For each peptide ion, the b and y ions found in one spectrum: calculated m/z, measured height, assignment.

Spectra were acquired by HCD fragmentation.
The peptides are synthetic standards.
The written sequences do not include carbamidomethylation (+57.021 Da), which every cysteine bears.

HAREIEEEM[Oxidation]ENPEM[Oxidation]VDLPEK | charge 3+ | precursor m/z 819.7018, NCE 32
```text
147.113|150 <y1+>
209.103|80 <b2+>
276.155|70 <y2+>
304.169|20 <b5++>
365.204|50 <b3+>
368.690|90 <b6++>
373.208|999 <y3+>
433.212|100 <b7++>
486.292|430 <y4+>
488.736|50 <y8++>
494.247|50 <b4+>
497.733|529 <b8++>
537.263|539 <y9++>
571.251|589 <b9++>
594.284|80 <y10++>
601.319|180 <y5+>
607.331|130 <b5+>
635.772|380 <b10++>
692.794|659 <b11++>
700.388|120 <y6+>
732.323|20 <y12++>
736.374|220 <b6+>
741.320|40 <b12++>
796.845|20 <y13++>
805.841|120 <b13++>
847.423|210 <y7+>
865.416|250 <b7+>
879.359|90 <b14++>
928.893|20 <b15++>
976.466|120 <y8+>
986.407|170 <b16++>
994.459|340 <b8+>
1042.949|50 <b17++>
1073.518|659 <y9+>
1141.494|90 <b9+>
1187.561|90 <y10+>
1270.537|70 <b10+>
1316.604|60 <y11+>
1384.580|190 <b11+>
```

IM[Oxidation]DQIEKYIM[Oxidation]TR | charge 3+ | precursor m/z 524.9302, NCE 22
```text
261.127|91 <b2+>
414.226|91 <y6++>
423.202|45 <y3+>
519.252|91 <b8++>
535.289|45 <y8++>
536.286|91 <y4+>
599.318|91 <y9++>
656.832|999 <y10++>
699.349|91 <y5+>
730.350|863 <y11++>
746.339|45 <b6+>
```

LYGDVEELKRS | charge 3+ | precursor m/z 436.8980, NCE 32
```text
252.169|29 <y4++>
262.151|174 <y2+>
277.155|72 <b2+>
316.690|29 <y5++>
381.211|159 <y6++>
390.246|246 <y3+>
430.745|478 <y7++>
488.259|203 <y8++>
503.330|362 <y4+>
516.770|999 <y9++>
598.301|478 <y10++>
632.373|637 <y5+>
761.415|883 <y6+>
860.484|217 <y7+>
975.511|116 <y8+>
1032.532|188 <y9+>
```

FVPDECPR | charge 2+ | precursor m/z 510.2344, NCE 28
```text
247.144|80 <b2+>
272.172|20 <y2+>
387.166|999 <y6++>
432.202|30 <y3+>
561.245|120 <y4+>
676.272|140 <y5+>
773.325|559 <y6+>
```

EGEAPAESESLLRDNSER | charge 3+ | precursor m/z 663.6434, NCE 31
```text
175.119|60 <y1+>
187.071|40 <b2+>
316.114|70 <b3+>
505.237|120 <y4+>
545.286|50 <y9++>
609.807|20 <y10++>
653.323|150 <y11++>
717.845|160 <y12++>
753.363|230 <y13++>
801.890|999 <y14++>
837.408|170 <y15++>
901.929|40 <y16++>
930.440|30 <y17++>
```

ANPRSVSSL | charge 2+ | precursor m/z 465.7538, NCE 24
```text
132.102|270 <y1+>
186.087|679 <b2+>
219.134|370 <y2+>
306.166|120 <y3+>
313.174|10 <b6++>
373.214|519 <y7++>
400.206|80 <b8++>
430.235|60 <y8++>
439.241|80 <b4+>
526.273|10 <b5+>
625.342|200 <b6+>
648.367|20 <y6+>
712.374|270 <b7+>
745.420|999 <y7+>
799.406|240 <b8+>
859.463|10 <y8+>
```

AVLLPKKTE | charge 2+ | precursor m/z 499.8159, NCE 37
```text
148.060|110 <y1+>
171.113|639 <b2+>
249.108|50 <y2+>
284.197|410 <b3+>
301.679|180 <y5++>
358.221|60 <y6++>
377.203|380 <y3+>
414.763|40 <y7++>
464.297|20 <y8++>
505.298|120 <y4+>
602.351|999 <y5+>
715.435|190 <y6+>
828.519|120 <y7+>
```

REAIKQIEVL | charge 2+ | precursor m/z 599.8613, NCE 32
```text
132.102|320 <y1+>
231.170|390 <y2+>
357.188|120 <b3+>
363.716|310 <b6++>
420.259|350 <b7++>
470.272|999 <b4+>
484.780|500 <b8++>
534.314|480 <b9++>
598.367|759 <b5+>
726.426|529 <b6+>
839.510|430 <b7+>
968.552|529 <b8+>
```

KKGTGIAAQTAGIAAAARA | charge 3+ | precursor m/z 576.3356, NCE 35
```text
129.102|180 <b2++>
246.156|30 <y2+>
257.197|30 <b2+>
293.190|10 <b6++>
317.193|70 <y3+>
328.708|30 <b7++>
364.227|50 <b8++>
388.230|240 <y4+>
428.256|70 <b9++>
459.267|559 <y5+>
472.288|30 <b5+>
478.780|60 <b10++>
514.298|40 <b11++>
530.305|999 <y6+>
542.809|60 <b12++>
585.372|100 <b6+>
599.351|60 <b13++>
643.389|170 <y7+>
656.409|140 <b7+>
700.410|829 <y8+>
727.446|150 <b8+>
771.447|350 <y9+>
855.505|110 <b9+>
872.495|240 <y10+>
956.552|40 <b10+>
1000.553|20 <y11+>
1027.589|30 <b11+>
1084.611|90 <b12+>
```

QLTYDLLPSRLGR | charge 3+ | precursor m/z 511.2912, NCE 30
```text
175.119|21 <y1+>
242.150|53 <b2+>
343.209|244 <y6++>
399.751|138 <y7++>
456.293|606 <y8++>
513.806|819 <y9++>
595.338|542 <y10++>
645.862|999 <y11++>
650.867|11 <b11++>
685.410|74 <y6+>
702.404|106 <y12++>
```

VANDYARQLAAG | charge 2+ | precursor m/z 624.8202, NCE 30
```text
147.076|687 <y2+>
171.113|999 <b2+>
218.114|337 <y3+>
285.156|200 <b3+>
395.696|50 <b7++>
400.183|287 <b4+>
459.256|50 <y5+>
459.725|724 <b8++>
516.267|412 <b9++>
551.786|112 <b10++>
615.357|262 <y6+>
686.394|712 <y7+>
790.384|237 <b7+>
849.458|637 <y8+>
918.443|787 <b8+>
964.485|487 <y9+>
1031.527|637 <b9+>
1078.528|974 <y10+>
1102.564|549 <b10+>
1149.565|350 <y11+>
```

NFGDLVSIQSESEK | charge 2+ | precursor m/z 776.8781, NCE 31
```text
147.113|70 <y1+>
262.119|280 <b2+>
319.140|60 <b3+>
363.187|110 <y3+>
434.167|250 <b4+>
492.230|50 <y4+>
547.251|120 <b5+>
579.262|200 <y5+>
646.320|90 <b6+>
707.321|210 <y6+>
820.405|150 <y7+>
907.437|999 <y8+>
1006.505|490 <y9+>
1119.589|170 <y10+>
1234.616|110 <y11+>
1291.638|440 <y12+>
```

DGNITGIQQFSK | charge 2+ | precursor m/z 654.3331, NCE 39
```text
147.113|180 <y1+>
173.056|490 <b2+>
234.145|320 <y2+>
287.099|999 <b3+>
381.213|370 <y3+>
501.230|30 <b5+>
509.272|240 <y4+>
558.252|30 <b6+>
637.330|220 <y5+>
750.414|70 <y6+>
807.436|370 <y7+>
908.484|480 <y8+>
1021.568|40 <y9+>
```